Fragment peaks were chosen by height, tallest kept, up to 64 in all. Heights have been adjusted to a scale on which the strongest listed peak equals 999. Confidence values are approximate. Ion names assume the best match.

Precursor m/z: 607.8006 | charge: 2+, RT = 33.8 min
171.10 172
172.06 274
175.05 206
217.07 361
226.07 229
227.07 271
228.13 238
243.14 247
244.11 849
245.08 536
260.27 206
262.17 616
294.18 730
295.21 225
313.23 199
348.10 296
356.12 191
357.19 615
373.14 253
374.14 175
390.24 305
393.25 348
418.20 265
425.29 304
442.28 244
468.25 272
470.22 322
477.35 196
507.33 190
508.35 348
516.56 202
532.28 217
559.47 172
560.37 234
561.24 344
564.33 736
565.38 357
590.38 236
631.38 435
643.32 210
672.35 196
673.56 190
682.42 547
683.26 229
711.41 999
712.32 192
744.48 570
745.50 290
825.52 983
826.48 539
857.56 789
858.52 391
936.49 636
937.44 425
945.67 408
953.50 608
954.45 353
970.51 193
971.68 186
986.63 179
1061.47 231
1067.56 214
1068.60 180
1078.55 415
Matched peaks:
294.18  y2
393.25  y3
507.33  y4
564.33  y5
711.41  y6
356.12  y6^2
825.52  y7
953.50  y8
477.35  y8^2
1067.56  y9
262.17  b2
390.24  b3
244.11  b2-H2O
373.14  b3-NH3
565.38  y5 isotope
712.32  y6 isotope
826.48  y7 isotope
954.45  y8 isotope
Best hit: FNQNFGNVFK (confidence 99%)
PTMs: none; Calculated monoisotopic mass: 1213.5880 Da; Mass error: -1.1 ppm; Matched intensity: 38%; Backbone bonds with an ion: 8 of 9; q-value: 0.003; Neutral mass: 1213.587 Da; Order taken from the database: F9-K10

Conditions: Sample details: organism: enrichment culture (Acetobacterium wieringae and Comamonas sp.); material: cells; medium: H2/bicarbonate minimal medium; treatment: isoprene; time: 10 days. Proteins were proteolysed with trypsin. How were the spectra acquired? On Orbitrap Fusion Lumos, using HCD. The fragment scans are low resolution (about ±0.5 m/z).